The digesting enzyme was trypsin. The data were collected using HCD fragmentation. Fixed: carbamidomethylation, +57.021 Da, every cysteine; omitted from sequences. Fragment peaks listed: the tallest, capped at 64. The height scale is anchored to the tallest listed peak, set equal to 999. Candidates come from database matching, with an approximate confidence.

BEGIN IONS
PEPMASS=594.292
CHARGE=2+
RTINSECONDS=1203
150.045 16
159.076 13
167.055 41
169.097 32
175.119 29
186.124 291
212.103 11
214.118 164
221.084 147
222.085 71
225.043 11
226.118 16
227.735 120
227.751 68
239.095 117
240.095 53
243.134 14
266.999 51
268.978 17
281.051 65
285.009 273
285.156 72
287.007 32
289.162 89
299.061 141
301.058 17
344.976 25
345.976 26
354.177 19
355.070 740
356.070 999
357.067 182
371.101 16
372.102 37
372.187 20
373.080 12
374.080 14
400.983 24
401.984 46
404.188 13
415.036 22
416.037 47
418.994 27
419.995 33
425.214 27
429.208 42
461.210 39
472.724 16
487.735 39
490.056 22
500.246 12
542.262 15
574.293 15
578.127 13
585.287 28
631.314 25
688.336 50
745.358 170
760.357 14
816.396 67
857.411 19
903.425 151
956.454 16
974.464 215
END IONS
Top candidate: NVASAGGGIGDGGR (firm, 99%)
Modified residues: none; Monoisotopic mass: 1186.5691 Da; Share of listed intensity explained: 29%; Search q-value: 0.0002; Residues whose order the peaks leave open: N1-V2
Fragment ions:
186.124 a2
974.464 y12
745.358 y9
214.118 b2
903.425 y11
289.162 y3
285.156 b3
816.396 y10
688.336 y8
487.735 y12²⁺
461.210 y5
175.119 y1
585.287 parent-H2O²⁺
425.214 b5-H2O
631.314 y7
372.187 b4
354.177 b4-H2O
574.293 y6
404.188 y4
500.246 b6